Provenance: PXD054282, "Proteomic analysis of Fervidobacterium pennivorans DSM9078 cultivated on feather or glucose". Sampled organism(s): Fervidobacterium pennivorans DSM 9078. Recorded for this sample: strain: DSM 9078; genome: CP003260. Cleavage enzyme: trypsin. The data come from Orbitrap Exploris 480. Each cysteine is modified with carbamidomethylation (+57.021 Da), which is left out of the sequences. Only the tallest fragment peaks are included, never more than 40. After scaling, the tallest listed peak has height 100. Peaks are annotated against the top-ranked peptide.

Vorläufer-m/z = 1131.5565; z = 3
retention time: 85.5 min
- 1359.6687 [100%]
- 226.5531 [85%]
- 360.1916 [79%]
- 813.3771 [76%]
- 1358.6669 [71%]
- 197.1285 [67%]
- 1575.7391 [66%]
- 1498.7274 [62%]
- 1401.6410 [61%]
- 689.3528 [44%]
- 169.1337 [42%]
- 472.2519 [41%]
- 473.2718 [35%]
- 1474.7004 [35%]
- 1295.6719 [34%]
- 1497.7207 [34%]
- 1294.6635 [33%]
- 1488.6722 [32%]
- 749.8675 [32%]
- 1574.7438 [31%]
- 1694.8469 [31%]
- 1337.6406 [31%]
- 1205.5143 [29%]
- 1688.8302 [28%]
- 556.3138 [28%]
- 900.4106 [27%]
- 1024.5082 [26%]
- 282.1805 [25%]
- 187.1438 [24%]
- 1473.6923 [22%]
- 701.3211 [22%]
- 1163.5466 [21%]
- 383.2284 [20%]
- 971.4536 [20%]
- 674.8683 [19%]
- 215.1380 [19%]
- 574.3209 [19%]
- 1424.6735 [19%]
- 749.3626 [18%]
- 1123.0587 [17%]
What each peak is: [(813.38, "y6"), (1401.64, "y12"), (1488.67, "y13"), (1337.64, "y12-CH4SO"), (1205.51, "y10"), (900.41, "y7"), (701.32, "y12²⁺"), (971.45, "y8"), (674.87, "b12²⁺"), (1424.67, "y13-CH4SO")]
Match: KKM[+15.9949]IDTLFNGLAIEQWSPVSM[+15.9949]ASPYYNEK, 0.90
Modified residues: oxidation on M3 and oxidation on M21
Chemical formula: C153H234N36O47S2
Mass error: +0.2 ppm
Intensity explained: 22%
Bond coverage: 7 of 28
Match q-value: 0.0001
Source protein: ABC-type dipeptide transport system, periplasmic component (Ferpe_1837, H9UEE5)
Neutral mass: 3391.648 Da
Stretches of unproven order: K1-A12, I13-W16, P18-V19, S20-M21, P24-K29
Probable co-eluting peptide: TIPVYITDPVSVDEM[+15.9949]IPEAR (2+, m/z 1131.07): b2 215.14, y4 472.25, b5 574.32, y12 1358.67, y13 1473.69, y14 1574.74